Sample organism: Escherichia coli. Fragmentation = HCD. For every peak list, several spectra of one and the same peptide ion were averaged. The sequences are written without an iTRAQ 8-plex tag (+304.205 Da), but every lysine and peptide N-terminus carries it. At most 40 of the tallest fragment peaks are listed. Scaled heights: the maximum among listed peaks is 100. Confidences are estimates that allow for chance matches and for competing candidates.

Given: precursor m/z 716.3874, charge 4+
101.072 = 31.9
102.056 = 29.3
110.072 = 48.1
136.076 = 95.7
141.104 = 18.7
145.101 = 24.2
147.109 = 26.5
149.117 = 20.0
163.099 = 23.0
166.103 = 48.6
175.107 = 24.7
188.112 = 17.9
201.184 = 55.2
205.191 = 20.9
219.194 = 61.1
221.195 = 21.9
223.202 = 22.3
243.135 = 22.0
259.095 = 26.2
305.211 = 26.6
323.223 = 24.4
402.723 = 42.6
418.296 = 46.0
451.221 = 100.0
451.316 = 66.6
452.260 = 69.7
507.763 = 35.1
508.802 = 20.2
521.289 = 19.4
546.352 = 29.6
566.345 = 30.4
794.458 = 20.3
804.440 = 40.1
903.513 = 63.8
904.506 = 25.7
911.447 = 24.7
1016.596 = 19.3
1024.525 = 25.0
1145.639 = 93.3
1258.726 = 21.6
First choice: LQM[+15.9949]QQLQQNNIVYFDLDK, high, 90%
Modifications: oxidation on M3
Calculated monoisotopic mass: 2861.5207 Da
Backbone bonds with an ion: 5 of 17
Protein match: Peptidoglycan-associated lipoprotein (pal, P0A912)
Position in protein: 60-77
Order not shown by the fragments: M3-F14, D15-L16
Explained peaks: {"immonium Q": 101.072, "immonium Y": 136.076, "tag ion": 305.211, "b1": 418.296, "y1": 451.316, "b2": 546.352, "y2": 566.345, "y4": 794.458}